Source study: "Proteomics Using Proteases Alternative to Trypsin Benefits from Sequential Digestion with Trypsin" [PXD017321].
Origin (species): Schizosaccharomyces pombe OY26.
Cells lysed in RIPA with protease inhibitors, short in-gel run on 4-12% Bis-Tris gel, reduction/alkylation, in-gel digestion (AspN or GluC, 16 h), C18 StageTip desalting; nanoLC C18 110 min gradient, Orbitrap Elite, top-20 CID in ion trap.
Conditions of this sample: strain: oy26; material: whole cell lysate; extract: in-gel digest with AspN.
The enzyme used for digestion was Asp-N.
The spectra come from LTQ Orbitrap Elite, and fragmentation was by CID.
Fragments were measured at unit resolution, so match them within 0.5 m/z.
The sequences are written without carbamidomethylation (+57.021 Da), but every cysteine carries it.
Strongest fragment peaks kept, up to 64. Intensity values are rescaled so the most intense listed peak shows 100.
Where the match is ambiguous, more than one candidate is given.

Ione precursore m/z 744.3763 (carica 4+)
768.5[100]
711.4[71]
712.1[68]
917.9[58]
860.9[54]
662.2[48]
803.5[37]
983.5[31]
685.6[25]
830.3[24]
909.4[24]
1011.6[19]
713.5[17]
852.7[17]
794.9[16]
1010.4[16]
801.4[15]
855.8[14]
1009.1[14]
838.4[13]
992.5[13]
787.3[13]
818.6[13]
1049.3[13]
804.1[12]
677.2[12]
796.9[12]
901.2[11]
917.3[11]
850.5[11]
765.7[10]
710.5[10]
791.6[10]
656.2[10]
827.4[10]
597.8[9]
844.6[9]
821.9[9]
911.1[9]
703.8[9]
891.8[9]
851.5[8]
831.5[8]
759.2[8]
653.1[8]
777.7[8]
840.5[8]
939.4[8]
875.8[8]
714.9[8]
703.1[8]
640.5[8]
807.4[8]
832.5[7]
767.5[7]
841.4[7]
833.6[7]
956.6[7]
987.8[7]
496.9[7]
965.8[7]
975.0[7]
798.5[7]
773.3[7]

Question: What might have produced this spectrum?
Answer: DLLHETETAMNNALVEIDDYGKVKKQ
Confidence in the match: near certain

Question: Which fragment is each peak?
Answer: 685.6: b12++; 711.4: y12++; 777.7: b14++; 803.5: y14++; 838.4: b7; 850.5: y7; 860.9: y15++; 917.9: y16++; 939.4: b8; 983.5: y17++; 992.5: b9-H2O; 1010.4: b9

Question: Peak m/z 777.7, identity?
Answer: m/z 777.7 represents b14++, namely the first 14 residues (DLLHETETAMNNAL), charge 2+.

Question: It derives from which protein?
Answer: Uncharacterized acyltransferase C1851.02 (SPAC1851.02, Q9US20), residues 254 to 279.

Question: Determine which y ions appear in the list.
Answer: y7, y12, y14, y15, y16 and y17.

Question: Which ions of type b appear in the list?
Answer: b7, b8, b9, b12 and b14.